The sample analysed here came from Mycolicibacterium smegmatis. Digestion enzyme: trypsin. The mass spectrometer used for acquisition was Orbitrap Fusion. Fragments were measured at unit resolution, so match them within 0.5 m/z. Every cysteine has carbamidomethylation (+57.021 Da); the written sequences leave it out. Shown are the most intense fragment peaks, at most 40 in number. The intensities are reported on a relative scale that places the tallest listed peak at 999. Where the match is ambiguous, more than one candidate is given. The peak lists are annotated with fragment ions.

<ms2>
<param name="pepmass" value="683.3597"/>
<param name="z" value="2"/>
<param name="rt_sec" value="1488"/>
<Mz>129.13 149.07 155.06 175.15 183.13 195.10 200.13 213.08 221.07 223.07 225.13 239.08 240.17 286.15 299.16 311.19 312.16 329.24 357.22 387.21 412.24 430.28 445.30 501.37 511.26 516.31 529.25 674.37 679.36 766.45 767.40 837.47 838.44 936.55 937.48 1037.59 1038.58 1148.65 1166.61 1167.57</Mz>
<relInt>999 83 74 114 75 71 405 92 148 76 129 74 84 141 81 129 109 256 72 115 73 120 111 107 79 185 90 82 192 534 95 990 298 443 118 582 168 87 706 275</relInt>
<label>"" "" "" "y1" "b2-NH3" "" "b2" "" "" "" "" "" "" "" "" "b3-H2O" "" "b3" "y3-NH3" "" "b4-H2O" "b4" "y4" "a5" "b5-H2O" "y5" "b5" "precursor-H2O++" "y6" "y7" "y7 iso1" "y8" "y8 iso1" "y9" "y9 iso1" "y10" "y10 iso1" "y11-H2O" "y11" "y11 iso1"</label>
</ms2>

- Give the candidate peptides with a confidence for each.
  AKETVASYAAQAR (confident)

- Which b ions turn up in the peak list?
  b2, b3, b4 and b5.

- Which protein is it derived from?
  Bifunctional short chain isoprenyl diphosphate synthase (MSMEG_1133, A0QRI9), residues 290 to 302; it is shared, with other genes numbering 1.